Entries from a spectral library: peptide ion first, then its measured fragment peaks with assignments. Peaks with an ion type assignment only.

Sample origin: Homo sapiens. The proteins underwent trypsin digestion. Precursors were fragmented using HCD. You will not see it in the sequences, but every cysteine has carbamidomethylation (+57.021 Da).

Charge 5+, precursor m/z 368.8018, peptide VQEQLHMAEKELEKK
110.073	34.7 H immonium
129.103	100.0 y1-H2O
130.087	23.7 y1-NH3
147.114	22.3 y1
211.109	9.2 b2-NH3
228.136	9.6 b2
257.199	8.8 y2-H2O
275.210	23.0 y2
314.689	8.6 y5-H2O++
371.233	4.5 KEL internal
386.243	10.0 y3-H2O
404.254	7.6 y3
414.892	5.2 y10+++
469.190	5.9 HMAE internal
487.783	7.0 y8++
500.273	7.1 EKEL internal
517.339	18.5 y4
553.305	9.8 y9++
621.835	4.8 y10++
628.372	10.2 y5-H2O
646.384	14.1 y5
774.477	5.0 y6
Assignment confidence: 0.99

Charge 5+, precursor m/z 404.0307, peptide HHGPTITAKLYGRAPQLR
158.091	2.4 y1-NH3
175.118	22.5 y1
187.143	16.9 TI-CO internal
197.128	3.5 TI-H2O internal
200.138	3.6 AK internal
215.136	3.1 TI internal
256.621	6.9 b5-H2O++
257.115	2.8 b2-H2O
275.123	34.9 b2
288.200	4.4 y2
314.133	35.5 b3-H2O
332.144	36.2 b3
363.687	4.4 b7-H2O++
399.237	47.7 y7++
401.243	4.8 y10+++
458.604	14.5 y12+++
478.258	3.3 b13+++
480.769	100.0 y8++
496.295	5.6 y13+++
512.234	18.1 b5-H2O
513.311	6.6 y4
530.244	13.3 b5
537.311	65.3 y9++
584.346	7.7 y5
601.359	27.5 y10++
636.880	29.1 y11++
687.397	38.5 y12++
780.444	4.5 y7-NH3
Assignment confidence: 0.99

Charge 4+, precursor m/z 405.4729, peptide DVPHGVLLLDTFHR
110.072	19.8 H immonium
120.081	14.1 F immonium
175.119	24.5 y1
187.108	100.0 a2
215.103	6.1 b2
270.181	5.0 GVL internal
292.140	8.3 PHG internal
294.156	6.3 HGV internal
295.150	3.5 y2-NH3
312.178	17.9 y2
338.164	2.2 y5++
391.209	19.6 VPHG internal
407.241	9.7 HGVL internal
459.245	14.5 y3
504.293	25.0 PHGVL internal
560.294	32.3 y4
617.378	15.8 PHGVLL internal
657.306	6.6 y5-H2O
675.321	47.3 y5
788.408	15.9 y6
901.486	4.1 y7
Assignment confidence: 0.99

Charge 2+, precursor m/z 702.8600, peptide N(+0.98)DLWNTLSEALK
129.103	2.6 y1-H2O
130.087	3.0 y1-NH3
147.114	13.1 y1
159.093	59.3 W immonium
201.125	3.1 LS internal
203.067	3.9 a2
216.099	2.2 NT internal
217.084	2.0 SE internal
231.063	58.6 b2
260.199	8.8 y2
272.178	9.5 LW-CO internal
288.121	9.7 SEA internal
300.173	13.0 LW internal
301.131	6.8 WN internal
316.153	22.0 a3
329.184	1.8 NTL internal
331.236	13.2 y3
344.147	27.4 b3
401.206	3.8 LSEA internal
442.269	2.1 y4-H2O
460.280	8.3 y4
522.776	3.0 y9-NH3++
530.230	16.3 b4
547.314	29.8 y5
660.400	23.8 y6
727.312	3.0 b6-H2O
761.445	44.2 y7
857.480	14.0 y8-H2O
858.470	19.9 y8-NH3
875.489	100.0 y8
1044.545	10.5 y9-NH3
1061.570	53.6 y9
Assignment confidence: 0.99

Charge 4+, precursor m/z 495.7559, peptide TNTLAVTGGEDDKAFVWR
120.083	15.7 F immonium
131.083	11.3 TG-CO internal
159.078	17.3 TG internal
159.093	4.3 W immonium
173.131	4.5 VT-CO internal
175.121	27.6 y1
187.073	5.3 GE internal
187.147	12.9 TL-CO internal
198.091	5.5 b2-H2O
201.127	5.1 VT internal
215.141	5.4 TL internal
216.101	28.4 b2
244.095	4.4 GGE internal
286.181	4.2 TLA internal
299.139	16.2 b3-H2O
302.103	5.6 GED internal
317.149	19.7 b3
344.175	10.1 y2-NH3
361.204	28.5 y2
403.743	4.4 y6++
412.226	11.1 b4-H2O
430.240	10.9 b4
460.274	22.5 y3
483.263	24.2 b5-H2O
484.250	10.6 b5-NH3
501.274	27.2 b5
518.774	17.8 y8++
574.292	6.3 y9-H2O++
582.330	10.6 b6-H2O
607.341	51.2 y4
611.804	37.1 y10++
640.314	100.0 y11++
678.383	62.3 y5
681.837	5.4 y12-H2O++
690.840	64.1 y12++
766.889	15.2 y14-H2O++
806.474	22.6 y6
921.503	11.6 y7
1036.537	15.1 y8
Assignment confidence: 0.99

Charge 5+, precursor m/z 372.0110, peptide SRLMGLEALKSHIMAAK
60.045	4.3 a1
74.060	4.3 y1++
84.045	4.3 E-H2O immonium
84.081	14.5 K-NH3 immonium
86.097	100.0 L/I immonium
102.055	7.8 E immonium
104.053	47.1 M immonium
129.102	30.1 y1-H2O
130.086	7.5 y1-NH3
147.113	9.9 y1
202.106	10.6 y4-NH3++
218.150	5.7 y2
227.114	16.6 b2-NH3
244.140	29.2 b2
289.187	5.9 y3
329.227	12.1 a3
357.223	36.9 b3
420.225	9.4 y4
443.251	4.1 y8++
456.926	9.8 y13+++
535.312	12.3 y10++
590.827	10.1 y11-H2O++
599.833	16.7 y11++
757.404	5.1 y7
Assignment confidence: 0.99